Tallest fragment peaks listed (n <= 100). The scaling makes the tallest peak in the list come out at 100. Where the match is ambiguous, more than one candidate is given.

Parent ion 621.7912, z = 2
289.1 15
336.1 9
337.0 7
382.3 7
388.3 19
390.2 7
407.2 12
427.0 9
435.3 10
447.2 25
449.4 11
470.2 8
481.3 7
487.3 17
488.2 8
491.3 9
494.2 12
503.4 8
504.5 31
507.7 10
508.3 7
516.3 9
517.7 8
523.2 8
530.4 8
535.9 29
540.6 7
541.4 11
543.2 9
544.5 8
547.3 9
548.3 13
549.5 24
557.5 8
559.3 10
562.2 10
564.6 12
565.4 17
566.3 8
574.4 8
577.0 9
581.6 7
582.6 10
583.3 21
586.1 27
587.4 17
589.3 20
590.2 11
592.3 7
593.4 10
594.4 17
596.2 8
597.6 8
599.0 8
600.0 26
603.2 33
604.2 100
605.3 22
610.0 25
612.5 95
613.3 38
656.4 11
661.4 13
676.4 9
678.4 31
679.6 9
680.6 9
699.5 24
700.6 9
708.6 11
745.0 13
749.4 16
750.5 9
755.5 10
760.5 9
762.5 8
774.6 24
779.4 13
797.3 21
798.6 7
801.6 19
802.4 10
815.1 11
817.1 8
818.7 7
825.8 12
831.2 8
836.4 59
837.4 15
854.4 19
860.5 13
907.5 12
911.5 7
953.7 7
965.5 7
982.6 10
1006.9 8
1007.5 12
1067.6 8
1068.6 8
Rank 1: GDYASAENFLR, probability 99%
Mods: none
Elemental formula: C54H79N15O19
Monoisotopic mass: 1241.5677 Da
Error: +0.1 ppm
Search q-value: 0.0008
Observed mass: 1241.568 Da
Residues the ladder does not order: G1-Y3, F9-L10
Marked peaks: 435.3 is y3; 549.5 is y4; 678.4 is y5; 749.4 is y6; 836.4 is y7; 907.5 is y8; 336.1 is b3; 407.2 is b4; 494.2 is b5; 565.4 is b6; 1068.6 is b10; 818.7 is y7-H2O; 547.3 is b6-H2O; 676.4 is b7-H2O; 612.5 is prec-H2O^2; 566.3 is b6 iso1; 679.6 is y5 iso1; 750.5 is y6 iso1; 837.4 is y7 iso1

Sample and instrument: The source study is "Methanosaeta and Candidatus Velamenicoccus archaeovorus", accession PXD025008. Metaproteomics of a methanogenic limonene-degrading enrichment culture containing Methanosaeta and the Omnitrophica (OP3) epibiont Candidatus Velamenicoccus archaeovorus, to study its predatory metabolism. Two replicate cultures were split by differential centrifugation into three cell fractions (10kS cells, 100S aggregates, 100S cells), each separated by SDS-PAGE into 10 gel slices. The proteins underwent trypsin digestion. Note that the data were acquired on LTQ Orbitrap Velos with CID fragmentation. Expect fragment mass errors of up to 0.5 m/z.